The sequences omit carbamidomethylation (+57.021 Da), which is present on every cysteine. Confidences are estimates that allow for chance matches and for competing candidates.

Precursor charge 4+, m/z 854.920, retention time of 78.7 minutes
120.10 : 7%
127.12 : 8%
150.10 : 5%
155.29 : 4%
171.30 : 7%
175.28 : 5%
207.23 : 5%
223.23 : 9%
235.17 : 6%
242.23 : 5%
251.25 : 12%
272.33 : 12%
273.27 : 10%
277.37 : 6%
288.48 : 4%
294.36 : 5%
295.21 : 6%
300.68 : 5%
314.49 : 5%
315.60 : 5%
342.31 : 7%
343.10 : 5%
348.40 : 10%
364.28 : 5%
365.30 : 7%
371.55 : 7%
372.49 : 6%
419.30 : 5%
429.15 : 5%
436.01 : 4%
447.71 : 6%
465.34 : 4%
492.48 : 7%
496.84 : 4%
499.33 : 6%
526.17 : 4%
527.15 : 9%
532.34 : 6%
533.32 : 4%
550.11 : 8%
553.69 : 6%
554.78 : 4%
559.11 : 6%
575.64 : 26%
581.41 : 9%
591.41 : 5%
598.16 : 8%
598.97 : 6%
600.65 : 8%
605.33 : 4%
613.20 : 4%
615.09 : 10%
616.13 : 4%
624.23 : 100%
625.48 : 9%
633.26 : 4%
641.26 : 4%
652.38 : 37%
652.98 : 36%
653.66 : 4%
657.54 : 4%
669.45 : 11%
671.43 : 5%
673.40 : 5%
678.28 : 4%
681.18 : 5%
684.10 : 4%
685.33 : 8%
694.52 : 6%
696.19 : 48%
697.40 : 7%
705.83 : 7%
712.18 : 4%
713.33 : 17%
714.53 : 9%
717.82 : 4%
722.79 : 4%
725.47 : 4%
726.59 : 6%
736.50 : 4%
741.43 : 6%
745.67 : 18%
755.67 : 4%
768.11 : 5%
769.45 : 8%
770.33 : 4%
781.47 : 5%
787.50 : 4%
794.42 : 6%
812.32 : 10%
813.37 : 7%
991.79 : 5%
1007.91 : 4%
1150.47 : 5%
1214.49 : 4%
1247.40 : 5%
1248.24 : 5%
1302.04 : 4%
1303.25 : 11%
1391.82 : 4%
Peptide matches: {"SYIEGYVPSQADVAVFEAVSGPPPADLCHALR[Deamidated]": "60%"}
Observed mass: 3415.651 Da
Interpreted peaks:
- immonium F, 120.10
- a2, 223.23
- b2, 251.25
- b3, 364.28
- y9 2+, 527.15
- y10 2+, 575.64
- y11 2+, 624.23
- y12 2+, 652.98
- a6, 685.33
- b6, 713.33
- b6 isotope, 714.53
- b7-H2O, 794.42
- b7, 812.32
- y10, 1150.47
- y25 2+, 1303.25

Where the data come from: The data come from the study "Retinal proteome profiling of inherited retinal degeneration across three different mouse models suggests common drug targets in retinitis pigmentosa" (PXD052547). This sample is of Mus musculus origin. Protease: trypsin. Fragmentation: HCD; instrument: Orbitrap Fusion Lumos. MS2 resolution: low (0.5 m/z tolerance).